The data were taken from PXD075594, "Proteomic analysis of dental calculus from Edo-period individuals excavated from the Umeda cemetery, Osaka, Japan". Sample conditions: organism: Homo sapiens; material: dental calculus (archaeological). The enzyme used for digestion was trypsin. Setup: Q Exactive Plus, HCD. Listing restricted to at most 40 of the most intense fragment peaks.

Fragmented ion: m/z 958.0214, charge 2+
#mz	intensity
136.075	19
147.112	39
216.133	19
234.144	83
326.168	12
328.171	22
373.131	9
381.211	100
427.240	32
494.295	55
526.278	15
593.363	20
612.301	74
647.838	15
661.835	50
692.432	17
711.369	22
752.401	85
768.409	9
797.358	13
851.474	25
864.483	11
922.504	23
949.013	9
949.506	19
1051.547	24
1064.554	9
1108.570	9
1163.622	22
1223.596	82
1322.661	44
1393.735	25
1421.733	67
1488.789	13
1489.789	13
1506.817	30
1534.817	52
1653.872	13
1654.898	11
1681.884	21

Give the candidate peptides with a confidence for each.
GNRVPLDVAEGDVVIFSK, 99%

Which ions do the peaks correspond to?
147.11 [y1]; 234.14 [y2]; 381.21 [y3]; 494.30 [y4]; 593.36 [y5]; 692.43 [y6]; 864.48 [y8]; 1064.55 [y10]; 1163.62 [y11]; 1488.79 [y14]; 328.17 [b3]; 427.24 [b4]; 752.40 [b7]; 851.47 [b8]; 922.50 [b9]; 1051.55 [b10]; 526.28 [b10++]; 1108.57 [b11]; 1223.60 [b12]; 612.30 [b12++]; 1322.66 [b13]; 661.84 [b13++]; 1421.73 [b14]; 711.37 [b14++]; 1534.82 [b15]; 1681.88 [b16]; 216.13 [y2-H2O]; 1393.74 [a14]; 1506.82 [a15]; 949.01 [precursor-H2O++]; 949.51 [precursor-NH3++]; 326.17 [internal PLD]; 373.13 [internal AEGD]; 1489.79 [y14 13C]

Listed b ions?
b3, b4, b7, b8, b9, b10, b11, b12, b13, b14, b15 and b16.

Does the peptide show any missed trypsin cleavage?
1: after R3.